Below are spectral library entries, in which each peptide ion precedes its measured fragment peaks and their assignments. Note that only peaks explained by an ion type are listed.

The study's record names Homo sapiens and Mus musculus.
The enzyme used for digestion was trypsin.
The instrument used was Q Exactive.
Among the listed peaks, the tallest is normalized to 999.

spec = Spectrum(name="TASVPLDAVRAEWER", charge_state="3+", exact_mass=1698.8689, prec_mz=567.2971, peak_list={
    671.348: (999, "y11++"),
    764.400: (593, "y13++"),
    145.097: (398, "a2"),
    242.113: (274, "b3-H2O"),
    173.092: (255, "b2"),
    508.768: (210, "y8++"),
    175.119: (183, "y1"),
    260.123: (117, "b3"),
    721.382: (98, "y12++ isotope"),
    183.149: (87, "int PL-CO"),
    720.885: (83, "y12++"),
    800.415: (67, "y14++ isotope"),
    662.838: (61, "y11-NH3++"),
    341.181: (54, "b4-H2O"),
    490.241: (48, "y3"),
    799.910: (45, "y14++"),
    623.322: (44, "y10++ isotope"),
    622.824: (38, "y10++"),
    326.170: (38, "int PLD"),
    1114.534: (34, "y9-NH3"),
    211.144: (31, "int PL")
})
Estimated probability: 0.99